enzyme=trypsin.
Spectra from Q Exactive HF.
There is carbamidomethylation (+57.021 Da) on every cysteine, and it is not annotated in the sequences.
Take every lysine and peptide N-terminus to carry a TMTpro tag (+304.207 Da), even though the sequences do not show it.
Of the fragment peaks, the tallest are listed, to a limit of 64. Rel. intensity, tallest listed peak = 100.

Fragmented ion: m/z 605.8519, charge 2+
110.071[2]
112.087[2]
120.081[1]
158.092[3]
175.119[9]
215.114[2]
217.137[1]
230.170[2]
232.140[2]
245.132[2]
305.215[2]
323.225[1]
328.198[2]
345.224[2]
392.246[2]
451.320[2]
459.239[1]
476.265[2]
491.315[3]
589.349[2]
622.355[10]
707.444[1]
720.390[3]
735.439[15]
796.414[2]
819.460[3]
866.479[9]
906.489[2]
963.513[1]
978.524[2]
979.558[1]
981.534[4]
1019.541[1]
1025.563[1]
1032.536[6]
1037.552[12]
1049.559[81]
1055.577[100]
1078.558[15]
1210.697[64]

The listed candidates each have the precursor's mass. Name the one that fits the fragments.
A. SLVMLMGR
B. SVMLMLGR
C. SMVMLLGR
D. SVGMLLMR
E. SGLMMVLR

B, namely SVMLMLGR. Matched ions (b and y): 7 for A, 13 for B, 9 for C, 5 for D and 3 for E.

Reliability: confident, 99%
Fragment annotation: 112.087 [imm(R-NH3)], 158.092 [y1-NH3], 175.119 [y1], 215.114 [y2-NH3], 232.140 [y2], 305.215 [cleaved tag], 328.198 [y3-NH3], 345.224 [y3], 392.246 [b1], 459.239 [y4-NH3], 476.265 [y4], 491.315 [b2], 589.349 [y5], 622.355 [b3], 707.444 [a4], 720.390 [y6], 735.439 [b4], 819.460 [y7], 866.479 [b5], 979.558 [b6], 1210.697 [prec]